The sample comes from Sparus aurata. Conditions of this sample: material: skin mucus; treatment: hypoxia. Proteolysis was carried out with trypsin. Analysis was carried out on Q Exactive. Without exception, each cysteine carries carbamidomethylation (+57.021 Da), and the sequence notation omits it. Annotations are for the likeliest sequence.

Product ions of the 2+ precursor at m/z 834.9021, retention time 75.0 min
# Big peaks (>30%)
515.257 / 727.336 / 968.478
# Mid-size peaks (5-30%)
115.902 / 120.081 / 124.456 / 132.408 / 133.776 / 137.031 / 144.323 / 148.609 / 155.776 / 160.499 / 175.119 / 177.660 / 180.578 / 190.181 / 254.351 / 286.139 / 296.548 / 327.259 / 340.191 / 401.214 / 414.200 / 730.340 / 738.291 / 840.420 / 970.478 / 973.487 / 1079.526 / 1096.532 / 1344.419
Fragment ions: {"y1+": 175.119, "y3+": 401.214, "y4+": 515.257, "y6+": 727.336, "y7+": 840.420, "y8+": 968.478, "y9+": 1096.532, "b3+": 286.139}
Peptide: LGDTWQQLPDNPER
Match confidence: 99%
Elemental formula: C72H109N21O25 | Calculated monoisotopic mass: 1667.7903 Da | Share of listed intensity explained: 50% | From protein: Uncharacterized protein (A0A671WFU8) | Residues: 318-331 | Organism: Sparus aurata